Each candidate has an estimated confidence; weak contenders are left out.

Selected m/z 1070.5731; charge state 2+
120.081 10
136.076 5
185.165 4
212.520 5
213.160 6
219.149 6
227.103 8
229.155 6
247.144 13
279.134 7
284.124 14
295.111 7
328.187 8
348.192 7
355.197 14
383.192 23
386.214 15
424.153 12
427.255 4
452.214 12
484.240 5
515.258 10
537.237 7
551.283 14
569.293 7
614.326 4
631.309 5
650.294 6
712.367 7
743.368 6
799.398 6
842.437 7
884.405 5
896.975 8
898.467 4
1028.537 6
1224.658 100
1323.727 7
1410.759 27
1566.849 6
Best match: VFTPEGVSVPVSVVEVQ[+0.9840]PNR (99%)
Molecular formula: C96H154N24O31; Theoretical neutral mass: 2139.1212 Da; Precursor error: +4.9 ppm; Protein match: Large ribosomal subunit protein uL3 (rplC, Q5ZYP3); Location: 15-34; Taxon: Legionella pneumophila; Measured neutral mass: 2139.132 Da
Fragment ions: F immonium 120.081, a2 219.149, internal PE 227.103, b2 247.144, internal PEG 284.124, internal VVE 328.187, b3 348.192, internal PEGV 383.192, y3 386.214, internal VVEV 427.255, y4 515.258, internal PEGVSV 569.293, y5 614.326, b6 631.309, b7-18 712.367, y6 743.368, b8-18 799.398, y7 842.437, y17^2 896.975, b9-18 898.467, y9 1028.537, y11 1224.658, y12 1323.727, y13 1410.759, y15 1566.849

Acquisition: The biological source of the sample is Legionella pneumophila. The digestion used trypsin. Recorded with HCD fragmentation (instrument: Q Exactive).